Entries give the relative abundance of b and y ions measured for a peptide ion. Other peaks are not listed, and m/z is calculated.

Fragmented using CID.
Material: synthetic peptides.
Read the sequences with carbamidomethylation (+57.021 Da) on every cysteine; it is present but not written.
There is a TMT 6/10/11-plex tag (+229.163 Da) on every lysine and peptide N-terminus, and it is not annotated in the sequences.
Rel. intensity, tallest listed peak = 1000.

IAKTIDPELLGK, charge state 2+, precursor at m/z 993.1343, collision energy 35
m/z:1100.71, i:1000, assignment:b6;
m/z:885.56, i:980, assignment:y6;
m/z:659.47, i:70, assignment:y4;
m/z:771.55, i:70, assignment:b3;
m/z:433.30, i:60, assignment:y2;
m/z:822.01, i:60, assignment:y11^2+;
m/z:550.86, i:50, assignment:b6^2+;
m/z:872.60, i:50, assignment:b4;
m/z:546.38, i:40, assignment:y3;
m/z:1214.72, i:40, assignment:y9;
m/z:1326.80, i:30, assignment:b8;
m/z:1552.97, i:30, assignment:b10;
m/z:376.28, i:20, assignment:y1;
m/z:786.49, i:20, assignment:y10^2+;
m/z:1113.67, i:20, assignment:y8;
m/z:1439.89, i:20, assignment:b9;
m/z:1643.01, i:20, assignment:y11;
m/z:343.25, i:10, assignment:b1;
m/z:414.29, i:10, assignment:b2;
m/z:663.91, i:10, assignment:b8^2+;
m/z:720.45, i:10, assignment:b9^2+;
m/z:1000.59, i:10, assignment:y7;
m/z:1609.99, i:10, assignment:b11